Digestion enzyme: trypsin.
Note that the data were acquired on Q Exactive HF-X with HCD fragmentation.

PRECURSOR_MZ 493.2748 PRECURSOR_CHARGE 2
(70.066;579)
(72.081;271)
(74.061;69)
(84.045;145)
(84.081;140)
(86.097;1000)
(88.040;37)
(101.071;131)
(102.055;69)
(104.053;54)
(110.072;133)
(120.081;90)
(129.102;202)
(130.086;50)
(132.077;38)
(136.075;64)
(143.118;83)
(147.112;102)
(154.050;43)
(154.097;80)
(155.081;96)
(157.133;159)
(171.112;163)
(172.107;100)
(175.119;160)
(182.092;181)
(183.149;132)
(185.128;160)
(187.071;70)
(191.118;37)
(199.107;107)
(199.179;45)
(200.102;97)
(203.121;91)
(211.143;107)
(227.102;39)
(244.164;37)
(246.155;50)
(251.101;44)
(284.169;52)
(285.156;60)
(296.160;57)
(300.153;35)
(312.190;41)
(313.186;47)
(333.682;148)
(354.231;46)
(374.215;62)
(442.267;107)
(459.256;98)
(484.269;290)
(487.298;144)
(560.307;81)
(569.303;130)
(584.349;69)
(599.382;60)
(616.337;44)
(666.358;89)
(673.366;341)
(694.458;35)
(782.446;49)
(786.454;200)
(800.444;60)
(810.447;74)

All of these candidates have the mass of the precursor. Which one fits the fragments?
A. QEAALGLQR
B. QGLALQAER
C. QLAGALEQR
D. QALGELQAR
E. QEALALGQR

Best fit: D
Per candidate, the matched b and y ions number 1 for A, 2 for B, 4 for C, 9 for D and 1 for E.

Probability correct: 99%
Fragment annotation:
ion	m/z
immonium E-H2O	84.05
immonium L/I	86.10
a1	101.07
immonium E	102.06
a2	172.11
y1	175.12
b2-H2O	182.09
b2	200.10
y2	246.16
b3-NH3	296.16
LGE internal	300.15
b3	313.19
y3	374.22
parent-H2O++	484.27
y4	487.30
y5	616.34
y6	673.37
y7	786.45